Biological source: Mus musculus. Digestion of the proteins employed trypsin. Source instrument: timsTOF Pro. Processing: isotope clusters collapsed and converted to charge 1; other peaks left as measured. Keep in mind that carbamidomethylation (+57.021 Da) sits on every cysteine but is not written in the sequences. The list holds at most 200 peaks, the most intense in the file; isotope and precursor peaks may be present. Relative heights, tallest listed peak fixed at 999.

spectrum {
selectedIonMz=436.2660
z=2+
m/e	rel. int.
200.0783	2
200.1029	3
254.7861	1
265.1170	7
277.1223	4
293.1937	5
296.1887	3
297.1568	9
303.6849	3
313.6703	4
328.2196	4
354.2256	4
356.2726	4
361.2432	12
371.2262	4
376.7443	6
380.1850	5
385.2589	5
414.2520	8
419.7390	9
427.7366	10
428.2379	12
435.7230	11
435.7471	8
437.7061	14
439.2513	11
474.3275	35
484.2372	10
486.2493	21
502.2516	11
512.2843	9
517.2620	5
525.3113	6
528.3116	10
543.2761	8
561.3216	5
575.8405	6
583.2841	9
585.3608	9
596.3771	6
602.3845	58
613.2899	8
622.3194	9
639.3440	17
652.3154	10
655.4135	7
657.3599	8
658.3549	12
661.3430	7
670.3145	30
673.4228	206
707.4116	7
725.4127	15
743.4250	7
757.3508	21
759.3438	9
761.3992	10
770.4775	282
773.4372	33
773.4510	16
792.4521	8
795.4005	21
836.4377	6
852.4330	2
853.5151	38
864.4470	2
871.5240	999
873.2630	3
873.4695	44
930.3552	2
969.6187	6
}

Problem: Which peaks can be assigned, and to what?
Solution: 361.2432: y2 +K[hydroxyisobutyryl]K; 474.3275: y3 +L; 602.3845: y4 +Q; 673.4228: y5 +A; 770.4775: y6 +P; 725.4127: b6; 585.3608: y4-NH3; 707.4116: b6-H2O; 871.5240: precursor; 297.1568: internal PAQ

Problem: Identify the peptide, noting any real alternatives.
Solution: TPAQLK[hydroxyisobutyryl]K
Match probability: 0.85
Other contenders: TPAQLKK[hydroxyisobutyryl] 0.05

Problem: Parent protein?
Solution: Valine--tRNA ligase (Vars1, Q9Z1Q9), residues 230 to 236.

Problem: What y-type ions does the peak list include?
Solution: y2, y3, y4, y5 and y6.

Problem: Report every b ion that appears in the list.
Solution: b6.